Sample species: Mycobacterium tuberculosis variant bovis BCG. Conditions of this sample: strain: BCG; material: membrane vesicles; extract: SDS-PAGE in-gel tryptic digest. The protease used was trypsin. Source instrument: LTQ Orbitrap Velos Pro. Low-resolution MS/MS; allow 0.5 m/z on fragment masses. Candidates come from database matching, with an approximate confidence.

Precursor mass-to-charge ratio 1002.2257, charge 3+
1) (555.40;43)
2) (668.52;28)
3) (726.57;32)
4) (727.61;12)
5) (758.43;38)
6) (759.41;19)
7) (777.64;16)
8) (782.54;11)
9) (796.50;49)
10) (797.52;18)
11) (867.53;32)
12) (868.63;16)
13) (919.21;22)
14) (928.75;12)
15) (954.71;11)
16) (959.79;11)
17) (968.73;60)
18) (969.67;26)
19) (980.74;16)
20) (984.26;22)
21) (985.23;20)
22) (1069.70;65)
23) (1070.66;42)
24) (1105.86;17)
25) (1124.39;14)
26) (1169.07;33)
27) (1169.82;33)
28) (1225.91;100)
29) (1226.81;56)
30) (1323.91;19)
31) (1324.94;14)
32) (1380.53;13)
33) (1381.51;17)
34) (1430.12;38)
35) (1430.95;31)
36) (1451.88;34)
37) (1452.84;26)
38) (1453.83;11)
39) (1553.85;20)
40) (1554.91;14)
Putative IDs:
1. KLM(ox)AAAGVPVLEELDPDAVTTAQLPVLVK (confidence 99%)
Calculated monoisotopic mass: 3003.6566 Da
Mass error: -0.4 ppm
Bonds covered: 12 of 28
Stretches of unproven order: K1-V8, P9-V10, L11-D15, P16-A18, P25-V26
What each peak is: y5 = 555.40 | y6 = 668.52 | y7 = 796.50 | y8 = 867.53 | y10 = 1069.70 | y14 = 1451.88 | y14++ = 726.57 | y21++ = 1124.39 | b8 = 758.43 | b10 = 954.71 | b15 = 1553.85 | b15++ = 777.64 | b18++ = 919.21 | b23++ = 1169.07 | b24++ = 1225.91 | b26++ = 1323.91 | b27++ = 1380.53 | b28++ = 1430.12 | y9 or b19++ = 968.73 | b8 isotope = 759.41 | y7 isotope = 797.52 | y8 isotope = 868.63 | y10 isotope = 1070.66 | y14 isotope = 1452.84 | b15 isotope = 1554.91